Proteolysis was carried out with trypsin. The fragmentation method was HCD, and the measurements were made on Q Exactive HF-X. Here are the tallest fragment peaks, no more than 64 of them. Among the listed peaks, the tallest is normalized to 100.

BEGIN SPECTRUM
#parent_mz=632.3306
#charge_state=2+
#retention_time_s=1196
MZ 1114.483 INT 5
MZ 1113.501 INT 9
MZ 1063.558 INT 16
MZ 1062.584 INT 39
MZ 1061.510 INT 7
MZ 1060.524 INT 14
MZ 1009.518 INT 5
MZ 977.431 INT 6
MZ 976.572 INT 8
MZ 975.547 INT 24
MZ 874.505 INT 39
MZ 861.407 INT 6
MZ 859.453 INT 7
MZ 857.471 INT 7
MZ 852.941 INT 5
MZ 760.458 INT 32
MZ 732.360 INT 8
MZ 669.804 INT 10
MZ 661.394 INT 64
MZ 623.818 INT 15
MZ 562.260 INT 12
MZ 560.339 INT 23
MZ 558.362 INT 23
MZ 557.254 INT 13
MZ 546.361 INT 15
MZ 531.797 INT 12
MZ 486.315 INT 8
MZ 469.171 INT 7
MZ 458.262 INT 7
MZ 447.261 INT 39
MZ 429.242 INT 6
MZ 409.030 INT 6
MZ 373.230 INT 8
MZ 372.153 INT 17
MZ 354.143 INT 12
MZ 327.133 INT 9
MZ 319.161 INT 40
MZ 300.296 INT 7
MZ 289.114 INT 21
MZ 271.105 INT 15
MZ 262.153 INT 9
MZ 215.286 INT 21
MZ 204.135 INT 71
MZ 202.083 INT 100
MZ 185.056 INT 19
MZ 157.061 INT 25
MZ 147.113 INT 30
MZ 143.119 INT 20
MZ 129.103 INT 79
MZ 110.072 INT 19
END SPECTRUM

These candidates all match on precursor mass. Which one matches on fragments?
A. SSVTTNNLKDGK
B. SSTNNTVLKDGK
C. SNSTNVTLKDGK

Chosen: C (SNSTNVTLKDGK).

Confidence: firm
Explained peaks:
y1-18 129.103
y1 147.113
b2-17 185.056
b2 202.083
y2 204.135
b3-18 271.105
b3 289.114
y3 319.161
b4-18 372.153
y4-18 429.242
y4 447.261
int TLKD 458.262
y10(2+) 531.797
y5 560.339
prec-17(2+) 623.818
y6 661.394
y7 760.458
y8-17 857.471
y8 874.505
y9 975.547
b10 1060.524
y10 1062.584